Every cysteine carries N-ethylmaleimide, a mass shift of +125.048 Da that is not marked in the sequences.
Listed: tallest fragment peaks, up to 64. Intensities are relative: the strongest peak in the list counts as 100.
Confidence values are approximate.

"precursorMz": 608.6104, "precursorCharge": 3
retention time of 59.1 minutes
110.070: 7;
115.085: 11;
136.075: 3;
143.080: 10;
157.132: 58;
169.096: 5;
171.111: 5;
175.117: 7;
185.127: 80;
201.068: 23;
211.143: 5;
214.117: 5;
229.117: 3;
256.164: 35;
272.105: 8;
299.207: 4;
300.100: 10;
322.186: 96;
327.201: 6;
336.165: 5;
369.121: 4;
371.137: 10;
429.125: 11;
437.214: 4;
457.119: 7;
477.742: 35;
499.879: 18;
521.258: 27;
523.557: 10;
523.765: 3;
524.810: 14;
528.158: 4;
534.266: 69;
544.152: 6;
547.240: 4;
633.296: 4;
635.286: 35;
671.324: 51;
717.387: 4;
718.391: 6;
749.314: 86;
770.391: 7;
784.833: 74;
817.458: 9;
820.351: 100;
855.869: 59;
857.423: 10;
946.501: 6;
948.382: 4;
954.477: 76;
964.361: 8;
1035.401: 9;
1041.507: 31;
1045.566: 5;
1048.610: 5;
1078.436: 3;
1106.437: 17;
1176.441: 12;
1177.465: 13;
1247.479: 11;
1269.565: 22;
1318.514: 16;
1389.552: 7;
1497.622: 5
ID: IAAACCSPSVHPDFR, near certain, 99%
PTMs: only the fixed ones; Theoretical neutral mass: 1822.8131 Da; Explained intensity: 83%; Backbone bonds with an ion: 14 of 14; Observed mass: 1822.809 Da; Order not fixed by the main ion series: none
Ions assigned:
immonium H: 110.070
internal AA-CO: 115.085
internal AA: 143.080
a2: 157.132
y1: 175.117
b2: 185.127
internal AAA: 214.117
b3: 256.164
internal AC-CO: 272.105
a4: 299.207
internal AC: 300.100
y2: 322.186
b4: 327.201
y5++: 336.165
internal AAC: 371.137
internal CC-CO: 429.125
y3: 437.214
internal CC: 457.119
y8++: 477.742
y9++: 521.258
y12+++: 523.557
internal ACC: 528.158
y4: 534.266
internal CCS: 544.152
y13+++: 547.240
internal PSVHPD: 633.296
y10++: 635.286
y5: 671.324
y11++: 749.314
y6: 770.391
y12++: 784.833
y13++: 820.351
y14++: 855.869
y7: 857.423
y8: 954.477
y9: 1041.507
y10: 1269.565
y11: 1497.622

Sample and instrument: Organisms in this study: Yarrowia lipolytica and Rhodotorula toruloides. The proteins had been digested by trypsin. The experiment used HCD for fragmentation.